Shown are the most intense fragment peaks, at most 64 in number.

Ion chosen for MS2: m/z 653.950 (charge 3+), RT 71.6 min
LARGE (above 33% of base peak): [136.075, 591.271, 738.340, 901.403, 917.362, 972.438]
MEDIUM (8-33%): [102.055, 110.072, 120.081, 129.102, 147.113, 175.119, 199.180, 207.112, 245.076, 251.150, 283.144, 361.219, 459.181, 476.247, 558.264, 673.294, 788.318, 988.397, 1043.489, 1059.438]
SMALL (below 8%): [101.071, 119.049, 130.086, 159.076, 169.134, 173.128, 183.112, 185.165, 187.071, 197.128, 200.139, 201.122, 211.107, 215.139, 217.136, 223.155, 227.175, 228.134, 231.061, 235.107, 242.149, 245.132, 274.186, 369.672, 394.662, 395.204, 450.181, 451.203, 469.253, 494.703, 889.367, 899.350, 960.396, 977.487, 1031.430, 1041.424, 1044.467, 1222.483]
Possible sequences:
* HLSGYDDEAAYFDDSVR, very strong, 99%
Mods: none
Molecular formula: C85H118N22O32
Calculated mass: 1958.8282 Da
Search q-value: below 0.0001
Observed mass: 1958.828 Da
Order not shown by the fragments: H1-L2, S3-G4
Fragment matches: 175.12 is y1 | 274.19 is y2 | 361.22 is y3 | 476.25 is y4 | 591.27 is y5 | 738.34 is y6 | 369.67 is y6²⁺ | 901.40 is y7 | 451.20 is y7²⁺ | 972.44 is y8 | 1043.49 is y9 | 251.15 is b2 | 395.20 is b4 | 558.26 is b5 | 673.29 is b6 | 788.32 is b7 | 394.66 is b7²⁺ | 917.36 is b8 | 459.18 is b8²⁺ | 988.40 is b9 | 494.70 is b9²⁺ | 1059.44 is b10 | 899.35 is b8-H2O | 450.18 is b8-H2O²⁺ | 1041.42 is b10-H2O | 223.16 is a2 | 889.37 is a8 | 173.13 is int. LS-CO | 183.11 is int. LS-H2O | 201.12 is int. LS | 207.11 is int. AY-CO | 231.06 is int. DD | 235.11 is int. AY | 245.08 is int. DE | 102.06 is imm E | 110.07 is imm H | 120.08 is imm F | 136.08 is imm Y

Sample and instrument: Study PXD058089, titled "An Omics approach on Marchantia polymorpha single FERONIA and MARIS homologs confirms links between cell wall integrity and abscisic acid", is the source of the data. Organism: Marchantia polymorpha. The enzyme used for digestion was trypsin. Spectra from Q Exactive Plus, fragmentation method HCD.